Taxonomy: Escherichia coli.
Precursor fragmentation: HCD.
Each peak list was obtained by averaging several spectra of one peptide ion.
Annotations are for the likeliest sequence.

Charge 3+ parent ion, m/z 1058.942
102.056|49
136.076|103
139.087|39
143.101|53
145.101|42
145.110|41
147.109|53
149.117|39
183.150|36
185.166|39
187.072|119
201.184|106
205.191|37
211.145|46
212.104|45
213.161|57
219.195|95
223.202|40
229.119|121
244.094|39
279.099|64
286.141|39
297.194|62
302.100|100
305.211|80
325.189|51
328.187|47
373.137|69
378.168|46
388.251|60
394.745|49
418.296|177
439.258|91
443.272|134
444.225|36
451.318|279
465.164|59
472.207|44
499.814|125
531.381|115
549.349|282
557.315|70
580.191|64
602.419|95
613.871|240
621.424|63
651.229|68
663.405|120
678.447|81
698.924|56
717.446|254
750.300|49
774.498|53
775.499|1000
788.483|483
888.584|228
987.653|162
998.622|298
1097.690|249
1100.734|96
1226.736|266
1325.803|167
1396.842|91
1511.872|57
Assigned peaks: 451.318 y1 +K(itraq8), 621.424 y3 +GI, 678.447 y4 +G, 775.499 y5 +P, 388.251 y5++, 888.584 y6 +L, 987.653 y7 +V, 1100.734 y8 +I, 418.296 b1 +(itraq8)-L, 531.381 b2 +L, 602.419 b3 +A, 717.446 b4 +D, 788.483 b5 +A, 998.622 b7 +PL, 1097.690 b8 +V, 1226.736 b9 +E, 1325.803 b10 +V, 1396.842 b11 +A, 1511.872 b12 +D, 183.150 PL-CO internal, 185.166 LV-CO internal, 187.072 AD internal, 211.145 PL internal, 212.104 PGG internal, 213.161 LV internal, 229.119 VE internal, 244.094 ADG internal, 279.099 YD internal, 286.141 VAD internal, 302.100 DGE internal, 325.189 LPGG internal, 328.187 VEV internal, 373.137 ADGE internal, 378.168 YDV internal, 439.258 PLVE internal, 465.164 DGEY internal, 102.056 immonium E, 136.076 immonium Y, 305.211 tag ion
Putative peptide: (itraq8)-LLADAPLVEVADGEYDVIVLPGGIK(itraq8)
Assignment confidence: secure
Cleavages seen: 18 of 24; Protein match: Protein/nucleic acid deglycase 3 (yajL, Q46948); Location: 53-77; Species: Escherichia coli; Residues whose order the peaks leave open: P6-L7, G13-V17, G23-I24